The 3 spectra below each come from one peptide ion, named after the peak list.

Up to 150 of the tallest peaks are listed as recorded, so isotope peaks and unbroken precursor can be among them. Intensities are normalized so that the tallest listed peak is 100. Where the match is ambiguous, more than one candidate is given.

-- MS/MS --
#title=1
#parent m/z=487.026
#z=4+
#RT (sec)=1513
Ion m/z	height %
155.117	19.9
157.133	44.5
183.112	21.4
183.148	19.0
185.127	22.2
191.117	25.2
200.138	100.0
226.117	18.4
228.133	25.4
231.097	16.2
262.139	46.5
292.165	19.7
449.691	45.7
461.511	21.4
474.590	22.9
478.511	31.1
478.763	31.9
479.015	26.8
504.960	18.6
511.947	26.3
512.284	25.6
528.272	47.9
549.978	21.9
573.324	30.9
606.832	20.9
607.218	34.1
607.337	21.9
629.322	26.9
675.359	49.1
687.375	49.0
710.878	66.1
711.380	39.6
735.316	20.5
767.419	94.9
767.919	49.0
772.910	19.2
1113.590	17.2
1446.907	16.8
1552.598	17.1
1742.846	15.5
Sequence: NIAIIAHVDHGKTTLVDK (90%)
Mods: none
Theoretical neutral mass: 1944.0793 Da
Share of listed intensity explained: 53%
Bond coverage: 7 of 17
Assigned peaks: 157.133 -> internal IA-CO, 185.127 -> internal IA, 200.138 -> a2, 228.133 -> b2, 262.139 -> y2, 511.947 -> y14 3+, 512.284 -> y14 3+ iso1, 573.324 -> y16 3+, 606.832 -> y11 2+, 607.337 -> y11 2+ iso1, 675.359 -> y12 2+, 710.878 -> y13 2+, 711.380 -> y13 2+ iso1, 767.419 -> y14 2+, 767.919 -> y14 2+ iso1, 1113.590 -> y10

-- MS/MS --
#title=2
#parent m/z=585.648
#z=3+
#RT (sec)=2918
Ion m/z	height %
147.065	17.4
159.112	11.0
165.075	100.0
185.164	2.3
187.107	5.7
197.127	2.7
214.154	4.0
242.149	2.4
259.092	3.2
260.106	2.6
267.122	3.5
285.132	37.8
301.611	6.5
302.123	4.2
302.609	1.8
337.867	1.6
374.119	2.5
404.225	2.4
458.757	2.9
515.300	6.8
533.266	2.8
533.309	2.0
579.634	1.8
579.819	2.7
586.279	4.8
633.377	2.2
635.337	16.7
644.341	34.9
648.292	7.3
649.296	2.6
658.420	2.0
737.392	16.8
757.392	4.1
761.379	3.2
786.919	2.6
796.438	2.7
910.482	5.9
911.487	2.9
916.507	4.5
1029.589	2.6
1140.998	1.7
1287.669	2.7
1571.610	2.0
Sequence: QLPDKAIDLIDEAASR (90%)
Mods: none
Theoretical neutral mass: 1753.9210 Da
Share of listed intensity explained: 8%
Bond coverage: 5 of 15
Assigned peaks: 214.154 -> a2, 242.149 -> b2, 404.225 -> y4, 533.266 -> y5, 648.292 -> y6, 649.296 -> y6 iso1, 757.392 -> y14 2+, 761.379 -> y7

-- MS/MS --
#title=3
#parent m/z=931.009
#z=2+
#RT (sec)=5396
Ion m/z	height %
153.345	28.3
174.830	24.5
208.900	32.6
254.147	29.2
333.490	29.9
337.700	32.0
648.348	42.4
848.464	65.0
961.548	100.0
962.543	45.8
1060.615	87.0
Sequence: EGITATDLVLTVTQMLR (90%)
Mods: none
Theoretical neutral mass: 1860.0026 Da
Share of listed intensity explained: 57%
Bond coverage: 4 of 16
Assigned peaks: 648.348 -> y5, 848.464 -> y7, 961.548 -> y8, 1060.615 -> y9

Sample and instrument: Proteins were cut into peptides with trypsin. Peptides were fragmented with HCD and the spectra were recorded on Orbitrap Fusion Lumos.